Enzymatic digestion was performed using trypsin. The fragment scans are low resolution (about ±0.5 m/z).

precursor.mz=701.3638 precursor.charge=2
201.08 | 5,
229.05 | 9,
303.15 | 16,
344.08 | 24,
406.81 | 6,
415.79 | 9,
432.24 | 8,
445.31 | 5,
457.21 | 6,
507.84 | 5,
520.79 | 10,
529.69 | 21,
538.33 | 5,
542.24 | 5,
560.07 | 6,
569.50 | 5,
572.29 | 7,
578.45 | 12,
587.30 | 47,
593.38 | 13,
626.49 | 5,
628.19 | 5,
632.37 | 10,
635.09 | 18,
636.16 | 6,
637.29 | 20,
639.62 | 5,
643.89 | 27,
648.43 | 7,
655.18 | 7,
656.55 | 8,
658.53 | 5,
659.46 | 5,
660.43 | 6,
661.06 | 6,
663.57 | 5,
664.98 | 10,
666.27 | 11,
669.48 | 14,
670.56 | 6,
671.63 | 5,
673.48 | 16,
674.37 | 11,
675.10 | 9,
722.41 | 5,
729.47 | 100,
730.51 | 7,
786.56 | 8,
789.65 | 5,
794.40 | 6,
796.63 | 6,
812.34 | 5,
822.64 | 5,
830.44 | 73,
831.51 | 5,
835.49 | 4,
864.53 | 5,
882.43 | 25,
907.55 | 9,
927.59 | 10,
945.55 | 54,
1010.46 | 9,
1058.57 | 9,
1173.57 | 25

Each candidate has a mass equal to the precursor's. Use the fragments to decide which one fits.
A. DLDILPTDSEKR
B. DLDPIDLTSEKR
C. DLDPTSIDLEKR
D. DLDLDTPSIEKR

The answer is D.

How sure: secure
Peak annotations: 201.08 -> a2, 229.05 -> b2, 303.15 -> y2, 344.08 -> b3, 415.79 -> y7^2, 432.24 -> y3, 457.21 -> b4, 520.79 -> y9-18^2, 529.69 -> y9^2, 572.29 -> b5, 578.45 -> y10-18^2, 587.30 -> y10^2, 632.37 -> y5, 643.89 -> y11^2, 655.18 -> b6-18, 729.47 -> y6, 730.51 -> y6 13C, 812.34 -> y7-18, 830.44 -> y7, 831.51 -> y7 13C, 945.55 -> y8, 1058.57 -> y9, 1173.57 -> y10